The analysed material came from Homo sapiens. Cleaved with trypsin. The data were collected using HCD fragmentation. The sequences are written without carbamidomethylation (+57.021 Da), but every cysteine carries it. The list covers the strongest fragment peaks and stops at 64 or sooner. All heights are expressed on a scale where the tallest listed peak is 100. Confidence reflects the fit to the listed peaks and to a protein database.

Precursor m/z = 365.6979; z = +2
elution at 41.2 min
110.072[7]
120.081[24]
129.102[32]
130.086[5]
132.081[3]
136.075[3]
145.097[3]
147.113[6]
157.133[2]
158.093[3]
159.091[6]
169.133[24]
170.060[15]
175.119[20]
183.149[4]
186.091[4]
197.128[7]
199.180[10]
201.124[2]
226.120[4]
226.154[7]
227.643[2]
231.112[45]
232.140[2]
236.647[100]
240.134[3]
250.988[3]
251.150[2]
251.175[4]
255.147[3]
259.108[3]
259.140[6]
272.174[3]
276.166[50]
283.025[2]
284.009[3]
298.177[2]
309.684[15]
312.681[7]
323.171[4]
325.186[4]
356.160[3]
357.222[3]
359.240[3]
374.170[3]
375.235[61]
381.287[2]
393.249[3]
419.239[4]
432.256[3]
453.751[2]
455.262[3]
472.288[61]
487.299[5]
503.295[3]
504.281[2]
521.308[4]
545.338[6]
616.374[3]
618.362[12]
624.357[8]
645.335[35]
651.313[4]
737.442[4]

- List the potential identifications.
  {"[Gln->pyro-Glu]-QFPVTR": "90%"}

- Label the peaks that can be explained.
  120.081 immonium F | 158.093 y1-NH3 | 169.133 internal PV-CO | 175.119 y1 | 197.128 internal PV | 201.124 internal VT | 227.643 y4-H2O++ | 231.112 a2 | 236.647 y4++ | 259.108 b2 | 259.140 y2-NH3 | 276.166 y2 | 298.177 internal PVT | 356.160 b3 | 357.222 y3-H2O | 375.235 y3 | 455.262 y4-NH3 | 472.288 y4